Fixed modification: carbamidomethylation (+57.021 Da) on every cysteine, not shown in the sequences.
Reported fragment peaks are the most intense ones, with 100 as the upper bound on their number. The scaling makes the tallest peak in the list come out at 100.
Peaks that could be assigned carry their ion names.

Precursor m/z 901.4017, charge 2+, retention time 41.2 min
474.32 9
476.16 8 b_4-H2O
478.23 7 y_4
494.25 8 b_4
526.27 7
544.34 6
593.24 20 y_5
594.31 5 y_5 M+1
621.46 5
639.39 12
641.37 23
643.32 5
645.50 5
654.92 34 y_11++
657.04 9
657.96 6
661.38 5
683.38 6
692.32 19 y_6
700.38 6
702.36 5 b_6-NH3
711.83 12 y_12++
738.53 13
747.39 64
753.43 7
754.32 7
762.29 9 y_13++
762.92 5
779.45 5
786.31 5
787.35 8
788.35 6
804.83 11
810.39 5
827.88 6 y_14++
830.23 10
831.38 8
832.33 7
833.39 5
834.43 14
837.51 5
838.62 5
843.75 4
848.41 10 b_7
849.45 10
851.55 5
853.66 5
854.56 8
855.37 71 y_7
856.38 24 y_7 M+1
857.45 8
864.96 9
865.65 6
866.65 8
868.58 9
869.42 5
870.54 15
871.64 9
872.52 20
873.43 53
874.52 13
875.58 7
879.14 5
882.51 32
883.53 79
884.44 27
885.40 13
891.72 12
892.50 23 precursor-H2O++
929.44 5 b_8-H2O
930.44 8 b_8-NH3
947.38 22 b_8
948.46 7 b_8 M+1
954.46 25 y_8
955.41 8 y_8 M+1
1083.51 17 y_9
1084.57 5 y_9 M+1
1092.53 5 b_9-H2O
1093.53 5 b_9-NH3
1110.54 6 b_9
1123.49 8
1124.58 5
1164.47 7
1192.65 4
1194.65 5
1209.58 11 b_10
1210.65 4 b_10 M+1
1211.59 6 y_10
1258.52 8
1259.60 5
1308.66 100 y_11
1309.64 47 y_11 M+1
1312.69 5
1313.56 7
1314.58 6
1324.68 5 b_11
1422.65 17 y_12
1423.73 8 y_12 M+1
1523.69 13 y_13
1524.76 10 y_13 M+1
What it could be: {"FMTNPQEVYVDDESK": 0.99}
PTMs: none; Molecular formula: C78H116N18O29S; Calculated monoisotopic mass: 1800.7876 Da; Bonds covered: 11 of 14; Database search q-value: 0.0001; Source protein: RNA helicase (CHLRE_17g719000v5, A8JIJ1); Protein's organism: Chlamydomonas reinhardtii; Residues the ladder does not order: D12-K15

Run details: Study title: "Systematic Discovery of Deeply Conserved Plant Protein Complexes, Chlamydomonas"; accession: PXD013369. Sample from Chlamydomonas reinhardtii. Sample details: run type: fraction series; material: whole cells; fraction: 50. Cleaved with trypsin. Fragmentation by CID. Expect fragment mass errors of up to 0.5 m/z.